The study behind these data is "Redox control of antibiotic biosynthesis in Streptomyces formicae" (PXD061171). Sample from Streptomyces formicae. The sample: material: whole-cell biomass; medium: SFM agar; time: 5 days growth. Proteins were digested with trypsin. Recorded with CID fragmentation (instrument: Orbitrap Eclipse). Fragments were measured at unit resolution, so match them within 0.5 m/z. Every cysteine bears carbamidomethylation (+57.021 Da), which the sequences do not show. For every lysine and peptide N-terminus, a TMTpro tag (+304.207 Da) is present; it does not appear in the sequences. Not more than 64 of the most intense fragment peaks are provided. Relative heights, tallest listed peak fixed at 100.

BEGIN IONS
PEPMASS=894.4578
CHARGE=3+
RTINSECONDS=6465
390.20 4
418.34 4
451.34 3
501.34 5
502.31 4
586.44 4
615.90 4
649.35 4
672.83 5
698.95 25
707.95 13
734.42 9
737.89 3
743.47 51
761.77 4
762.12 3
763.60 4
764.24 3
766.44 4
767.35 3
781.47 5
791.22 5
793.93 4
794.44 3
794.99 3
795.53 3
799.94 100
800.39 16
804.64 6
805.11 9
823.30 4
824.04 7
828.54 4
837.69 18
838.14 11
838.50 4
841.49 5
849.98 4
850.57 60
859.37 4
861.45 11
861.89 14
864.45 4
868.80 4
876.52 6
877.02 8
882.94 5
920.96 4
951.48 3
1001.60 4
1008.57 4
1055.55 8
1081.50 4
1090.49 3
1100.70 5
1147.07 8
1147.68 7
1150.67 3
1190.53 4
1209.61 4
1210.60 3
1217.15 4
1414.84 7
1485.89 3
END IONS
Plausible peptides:
1) LPAPVWDFLEGGSGTESMLSAGR (90%)
Mods: only the fixed ones
Formula: C113[13C]7H186N28[15N]2O37S
Precursor mass error: +0.9 ppm
Explained intensity: 38%
Source protein: L-lactate dehydrogenase (KY5_6713, A0A291QJ43)
Position in protein: 17-39
Stretches of unproven order: P2-A3, P4-D7, F8-E10, E16-L19, S20-R23
Fragment assignments:
| m/z | ion |
|---|---|
| 799.94 | y(16)++ |
| 850.57 | y(8) |
| 837.69 | b(13)++ |
| 1147.07 | b(19)++ |
| 390.20 | y(4) |
| 793.93 | b(12)++ |
| 1008.57 | y(10) |
| 418.34 | b(1) |
| 1209.61 | y(13) |
| 586.44 | b(3) |
| 1210.60 | y(13) iso1 |
| 951.48 | y(9) |